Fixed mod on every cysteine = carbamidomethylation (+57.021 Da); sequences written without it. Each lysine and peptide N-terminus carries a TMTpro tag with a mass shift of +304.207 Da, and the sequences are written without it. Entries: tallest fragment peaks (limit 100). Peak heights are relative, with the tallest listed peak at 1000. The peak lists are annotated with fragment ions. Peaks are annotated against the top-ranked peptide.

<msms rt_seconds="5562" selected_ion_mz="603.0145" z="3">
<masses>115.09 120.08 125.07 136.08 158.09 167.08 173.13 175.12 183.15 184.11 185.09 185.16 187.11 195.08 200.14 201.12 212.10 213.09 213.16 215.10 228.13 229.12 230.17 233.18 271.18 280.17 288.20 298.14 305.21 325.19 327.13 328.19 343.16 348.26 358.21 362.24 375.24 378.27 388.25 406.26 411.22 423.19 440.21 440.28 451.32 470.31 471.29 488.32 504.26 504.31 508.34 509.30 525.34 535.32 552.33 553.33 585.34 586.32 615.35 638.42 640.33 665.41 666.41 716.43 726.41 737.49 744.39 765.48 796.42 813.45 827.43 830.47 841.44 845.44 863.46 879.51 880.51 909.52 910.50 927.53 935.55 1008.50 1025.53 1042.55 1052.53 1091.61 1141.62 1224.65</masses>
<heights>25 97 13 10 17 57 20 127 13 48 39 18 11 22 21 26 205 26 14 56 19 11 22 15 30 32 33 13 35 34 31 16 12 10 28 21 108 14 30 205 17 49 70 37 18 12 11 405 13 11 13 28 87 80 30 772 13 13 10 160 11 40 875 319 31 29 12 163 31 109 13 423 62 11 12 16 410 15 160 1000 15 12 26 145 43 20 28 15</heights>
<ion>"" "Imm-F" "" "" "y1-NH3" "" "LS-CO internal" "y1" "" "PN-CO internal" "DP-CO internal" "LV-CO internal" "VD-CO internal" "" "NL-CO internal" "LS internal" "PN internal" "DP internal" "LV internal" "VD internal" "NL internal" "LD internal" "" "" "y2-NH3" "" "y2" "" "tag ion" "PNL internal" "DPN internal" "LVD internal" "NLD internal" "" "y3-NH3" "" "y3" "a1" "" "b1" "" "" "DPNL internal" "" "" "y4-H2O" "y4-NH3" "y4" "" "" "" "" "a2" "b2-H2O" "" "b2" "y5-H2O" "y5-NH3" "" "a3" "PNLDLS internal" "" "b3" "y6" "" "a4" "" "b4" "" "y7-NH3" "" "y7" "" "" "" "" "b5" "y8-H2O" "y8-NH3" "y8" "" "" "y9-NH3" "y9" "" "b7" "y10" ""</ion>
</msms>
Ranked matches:
  TFLVDPNLDLSIR [99%]
Elemental formula: C76[13C]7H136N18[15N]2O24; Monoisotopic mass: 1806.0212 Da; Precursor error: +0.3 ppm; Share of listed intensity explained: 89%; Cleavages seen: 11 of 12; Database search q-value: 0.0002

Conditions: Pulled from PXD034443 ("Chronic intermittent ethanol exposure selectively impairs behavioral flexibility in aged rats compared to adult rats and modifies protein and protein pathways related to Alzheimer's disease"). Organism(s): Rattus norvegicus. Recorded for this sample: material: hippocampus; time: aged (70 weeks old at start); tmt mix: ethanol gavage and water gavage rats; fraction: 8. The peptides come from proteins digested with trypsin. Data were collected on Q Exactive HF.